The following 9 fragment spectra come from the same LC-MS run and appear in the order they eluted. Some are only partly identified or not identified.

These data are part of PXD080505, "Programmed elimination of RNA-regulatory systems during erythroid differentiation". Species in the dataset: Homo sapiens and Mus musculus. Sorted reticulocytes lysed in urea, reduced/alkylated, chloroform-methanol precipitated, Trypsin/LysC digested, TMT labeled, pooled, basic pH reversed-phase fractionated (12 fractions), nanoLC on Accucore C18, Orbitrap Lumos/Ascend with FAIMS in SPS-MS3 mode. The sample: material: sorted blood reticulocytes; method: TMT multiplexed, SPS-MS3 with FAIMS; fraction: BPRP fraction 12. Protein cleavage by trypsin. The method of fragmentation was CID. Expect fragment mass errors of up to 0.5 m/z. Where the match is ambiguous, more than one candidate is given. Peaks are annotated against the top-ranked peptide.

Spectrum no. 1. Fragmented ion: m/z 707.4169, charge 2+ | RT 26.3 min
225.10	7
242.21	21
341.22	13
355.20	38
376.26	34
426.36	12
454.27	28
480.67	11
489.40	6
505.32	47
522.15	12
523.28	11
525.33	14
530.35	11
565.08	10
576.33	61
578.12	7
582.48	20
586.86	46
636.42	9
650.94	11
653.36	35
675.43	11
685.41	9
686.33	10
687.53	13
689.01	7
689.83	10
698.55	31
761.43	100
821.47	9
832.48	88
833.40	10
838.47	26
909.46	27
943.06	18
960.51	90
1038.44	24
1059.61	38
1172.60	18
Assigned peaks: 376.26 [y1 +K(+229.16)], 505.32 [y2 +E], 576.33 [y3 +A], 761.43 [y5 +GQ], 832.48 [y6 +A], 960.51 [y7 +Q], 480.67 [y7++], 1059.61 [y8 +V], 530.35 [y8++], 1172.60 [y9 +L], 586.86 [y9++], 650.94 [y10++ +Q], 242.21 [b2 +LQ], 355.20 [b3 +L], 454.27 [b4 +V], 582.48 [b5 +Q], 653.36 [b6 +A], 838.47 [b8 +GQ], 909.46 [b9 +A], 1038.44 [b10 +E], 686.33 [y4-H2O], 578.12 [y9-H2O++], 225.10 [b2-NH3], 636.42 [b6-NH3], 821.47 [b8-NH3], 426.36 [a4], 698.55 [precursor-H2O++], 833.40 [y6 isotope]
Candidate: LQLVQAGQAEK(+229.16)
ID confidence: secure

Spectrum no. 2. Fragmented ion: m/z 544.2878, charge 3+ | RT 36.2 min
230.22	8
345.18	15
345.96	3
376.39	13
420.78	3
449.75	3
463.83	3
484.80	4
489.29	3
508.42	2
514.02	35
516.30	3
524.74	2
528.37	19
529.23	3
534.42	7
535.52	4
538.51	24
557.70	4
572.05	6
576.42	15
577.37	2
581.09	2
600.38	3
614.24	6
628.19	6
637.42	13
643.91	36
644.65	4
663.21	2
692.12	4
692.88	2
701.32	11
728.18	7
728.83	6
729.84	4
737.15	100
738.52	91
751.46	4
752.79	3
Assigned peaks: 376.39 [y1 +K(+229.16)], 489.29 [y2 +L], 576.42 [y3 +S], 420.78 [y5++ +LE(+21.98)], 484.80 [y6++ +Q], 600.38 [y8++ +AC(+57.02)], 643.91 [y9++ +S], 345.18 [b1 +(+229.16)-D], 528.37 [b7++], 538.51 [precursor-H2O+++], 577.37 [y3 isotope]
Candidate: (+229.16)-DSAC(+57.02)QLESLK(+229.16) plus a sodium ion in place of a proton (+21.982 Da), site not determined
ID confidence: probable

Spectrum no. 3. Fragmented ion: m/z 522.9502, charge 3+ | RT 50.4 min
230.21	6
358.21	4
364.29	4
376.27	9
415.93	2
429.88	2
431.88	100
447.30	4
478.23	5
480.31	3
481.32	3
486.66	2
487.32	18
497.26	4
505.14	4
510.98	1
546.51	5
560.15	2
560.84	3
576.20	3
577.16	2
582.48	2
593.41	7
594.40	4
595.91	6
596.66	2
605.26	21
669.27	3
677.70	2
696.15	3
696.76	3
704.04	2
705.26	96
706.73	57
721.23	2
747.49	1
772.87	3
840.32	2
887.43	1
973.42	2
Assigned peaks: none
Candidate: not identified

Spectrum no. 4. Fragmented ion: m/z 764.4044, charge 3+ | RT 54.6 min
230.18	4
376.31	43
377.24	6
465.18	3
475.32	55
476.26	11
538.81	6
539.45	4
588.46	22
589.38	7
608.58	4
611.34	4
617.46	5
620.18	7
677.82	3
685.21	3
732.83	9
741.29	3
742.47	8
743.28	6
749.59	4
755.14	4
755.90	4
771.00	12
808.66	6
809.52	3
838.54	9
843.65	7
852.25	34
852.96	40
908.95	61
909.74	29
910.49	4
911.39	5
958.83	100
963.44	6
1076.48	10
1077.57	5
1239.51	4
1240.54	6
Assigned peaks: 376.31 [y1 +K(+229.16)], 475.32 [y2 +V], 588.46 [y3 +L], 808.66 [y5 +GY], 608.58 [y8++ +YDE], 963.44 [b7], 1076.48 [b8 +I], 538.81 [b8++], 1239.51 [b9 +Y], 677.82 [b10++ +D], 742.47 [b11++ +E], 771.00 [b12++ +G], 852.25 [b13++ +Y], 908.95 [b14++ +L], 958.83 [b15++ +V], 611.34 [b9-H2O++], 377.24 [y1 isotope], 476.26 [y2 isotope], 589.38 [y3 isotope], 809.52 [y5 isotope], 1077.57 [b8 isotope]
Candidate: (+229.16)-YAEQGGQIYDEGYLVK(+229.16)
ID confidence: probable

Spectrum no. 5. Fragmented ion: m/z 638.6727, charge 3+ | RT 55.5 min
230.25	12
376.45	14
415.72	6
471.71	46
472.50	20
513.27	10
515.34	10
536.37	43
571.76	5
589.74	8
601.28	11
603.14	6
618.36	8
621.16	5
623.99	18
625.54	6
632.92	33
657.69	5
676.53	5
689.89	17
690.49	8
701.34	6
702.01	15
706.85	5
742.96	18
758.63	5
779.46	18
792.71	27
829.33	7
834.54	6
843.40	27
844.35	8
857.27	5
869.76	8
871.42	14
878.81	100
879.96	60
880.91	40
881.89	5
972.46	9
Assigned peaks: 829.33 [y5], 471.71 [y6++ +L], 742.96 [y11++], 792.71 [y12++ +V], 601.28 [b4], 843.40 [b6 +IE], 972.46 [b7 +E], 689.89 [b11++], 536.37 [y7++ or y2], 632.92 [precursor-H2O+++], 844.35 [b6 isotope]
Candidate: (+229.16)-TVGNIEELAAEC(+57.02)K(+229.16), carrying a sodium ion in place of a proton (+21.982 Da) at an undetermined site
ID confidence: probable

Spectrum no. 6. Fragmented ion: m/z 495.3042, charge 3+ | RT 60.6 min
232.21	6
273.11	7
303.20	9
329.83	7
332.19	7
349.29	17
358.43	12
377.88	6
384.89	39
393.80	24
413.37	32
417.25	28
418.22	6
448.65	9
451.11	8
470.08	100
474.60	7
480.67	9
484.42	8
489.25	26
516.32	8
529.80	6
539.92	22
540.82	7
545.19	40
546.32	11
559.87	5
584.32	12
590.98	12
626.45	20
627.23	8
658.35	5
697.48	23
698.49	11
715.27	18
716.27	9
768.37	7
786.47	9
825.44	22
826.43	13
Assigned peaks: 232.21 [y2 +GR], 303.20 [y3 +A], 417.25 [y4 +N], 545.19 [y5 +Q], 273.11 [y5++], 658.35 [y6 +L], 329.83 [y6++], 715.27 [y7 +G], 786.47 [y8 +A], 393.80 [y8++], 584.32 [b3 +(+229.16)-QLL], 697.48 [b4 +L], 825.44 [b6 +AG], 413.37 [b6++], 470.08 [b7++ +L], 590.98 [b9++ +QN], 626.45 [b10++ +A], 358.43 [y7++ or b1], 384.89 [b5++ or y8-H2O++], 489.25 [precursor-H2O+++], 418.22 [y4 isotope], 546.32 [y5 isotope], 698.49 [b4 isotope], 716.27 [y7 isotope], 826.43 [b6 isotope]
Candidate: (+229.16)-QLLLAGLQNAGR selected as M+1
ID confidence: secure

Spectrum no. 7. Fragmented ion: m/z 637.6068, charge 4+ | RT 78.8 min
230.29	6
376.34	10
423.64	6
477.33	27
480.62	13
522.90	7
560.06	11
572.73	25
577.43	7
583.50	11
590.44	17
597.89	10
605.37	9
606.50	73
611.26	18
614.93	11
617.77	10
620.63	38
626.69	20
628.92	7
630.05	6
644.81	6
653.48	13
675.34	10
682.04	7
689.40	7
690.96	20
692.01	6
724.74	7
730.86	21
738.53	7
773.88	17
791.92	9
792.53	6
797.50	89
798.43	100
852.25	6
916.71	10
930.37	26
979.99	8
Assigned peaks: none
Candidate: none found

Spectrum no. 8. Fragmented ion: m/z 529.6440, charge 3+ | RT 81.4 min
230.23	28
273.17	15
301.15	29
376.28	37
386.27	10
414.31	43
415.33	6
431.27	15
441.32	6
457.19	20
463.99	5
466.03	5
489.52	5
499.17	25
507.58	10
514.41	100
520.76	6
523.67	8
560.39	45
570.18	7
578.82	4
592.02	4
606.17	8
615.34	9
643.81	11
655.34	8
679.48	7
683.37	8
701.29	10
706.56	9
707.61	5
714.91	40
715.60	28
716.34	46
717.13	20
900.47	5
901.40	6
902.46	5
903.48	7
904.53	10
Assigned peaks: 376.28 [y1 +K(+229.16)], 489.52 [y2 +I], 560.39 [y3 +A], 643.81 [y9++], 301.15 [b1 +(+229.16)-A], 414.31 [b2 +I], 514.41 [b7++], 606.17 [b9++ +AI], 679.48 [y4-H2O], 520.76 [y7-H2O++], 273.17 [a1], 386.27 [a2 or b5-H2O++], 523.67 [precursor-H2O+++], 415.33 [b2 isotope]
Candidate: (+229.16)-AIDLFTDAIK(+229.16) + a sodium ion in place of a proton (+21.982 Da) (site open)
ID confidence: probable

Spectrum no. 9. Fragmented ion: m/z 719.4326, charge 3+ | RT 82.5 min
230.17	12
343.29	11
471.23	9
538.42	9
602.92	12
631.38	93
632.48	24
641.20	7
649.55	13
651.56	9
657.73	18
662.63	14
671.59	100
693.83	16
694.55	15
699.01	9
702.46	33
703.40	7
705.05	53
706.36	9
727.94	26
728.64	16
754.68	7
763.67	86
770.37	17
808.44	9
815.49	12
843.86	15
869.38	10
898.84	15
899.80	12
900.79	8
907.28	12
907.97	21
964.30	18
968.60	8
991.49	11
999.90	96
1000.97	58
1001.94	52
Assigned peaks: none
Candidate: none found